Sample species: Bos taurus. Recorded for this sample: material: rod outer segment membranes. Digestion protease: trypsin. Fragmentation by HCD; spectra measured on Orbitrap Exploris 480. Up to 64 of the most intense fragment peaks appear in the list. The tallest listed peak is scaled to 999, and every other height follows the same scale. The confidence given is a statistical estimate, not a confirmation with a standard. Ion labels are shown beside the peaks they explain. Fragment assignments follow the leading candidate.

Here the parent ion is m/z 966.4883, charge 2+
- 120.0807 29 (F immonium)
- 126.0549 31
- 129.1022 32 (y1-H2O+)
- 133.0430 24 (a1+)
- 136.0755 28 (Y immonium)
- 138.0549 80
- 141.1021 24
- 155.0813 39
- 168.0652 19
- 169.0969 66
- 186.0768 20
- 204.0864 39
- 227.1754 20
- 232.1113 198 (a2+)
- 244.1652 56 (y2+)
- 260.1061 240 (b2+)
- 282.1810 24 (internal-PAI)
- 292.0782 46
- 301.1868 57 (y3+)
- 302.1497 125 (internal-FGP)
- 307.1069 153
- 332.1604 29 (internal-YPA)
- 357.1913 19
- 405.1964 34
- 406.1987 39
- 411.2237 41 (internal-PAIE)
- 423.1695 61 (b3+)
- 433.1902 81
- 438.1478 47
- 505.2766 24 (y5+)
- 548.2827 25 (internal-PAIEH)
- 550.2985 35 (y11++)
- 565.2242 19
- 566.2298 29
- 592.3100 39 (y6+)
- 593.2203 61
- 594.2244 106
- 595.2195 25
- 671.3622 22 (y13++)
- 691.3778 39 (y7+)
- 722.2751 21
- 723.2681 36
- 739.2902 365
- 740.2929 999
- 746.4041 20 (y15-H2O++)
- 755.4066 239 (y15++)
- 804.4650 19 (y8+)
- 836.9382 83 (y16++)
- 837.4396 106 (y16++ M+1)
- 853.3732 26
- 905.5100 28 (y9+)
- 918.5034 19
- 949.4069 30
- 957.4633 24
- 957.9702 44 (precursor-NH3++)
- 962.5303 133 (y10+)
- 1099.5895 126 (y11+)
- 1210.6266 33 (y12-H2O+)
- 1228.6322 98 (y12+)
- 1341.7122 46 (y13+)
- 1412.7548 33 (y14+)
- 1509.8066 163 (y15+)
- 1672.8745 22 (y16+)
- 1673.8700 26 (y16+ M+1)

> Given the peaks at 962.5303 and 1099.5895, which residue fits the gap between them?
gap=137.0592; residue=histidine (H); residue mass=137.0589

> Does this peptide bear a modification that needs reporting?
Yes. Modification(s): carbamidomethylation on C1.

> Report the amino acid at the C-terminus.
Lysine, symbol K.

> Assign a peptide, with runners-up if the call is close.
C[Carbamidomethyl]VYPAIEHGTIVSGFGPK
Estimated confidence: confident

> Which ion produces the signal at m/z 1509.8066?
The peak at m/z 1509.8066 comes from y15+, that is, the last 15 residues (PAIEHGTIVSGFGPK), charge 1+.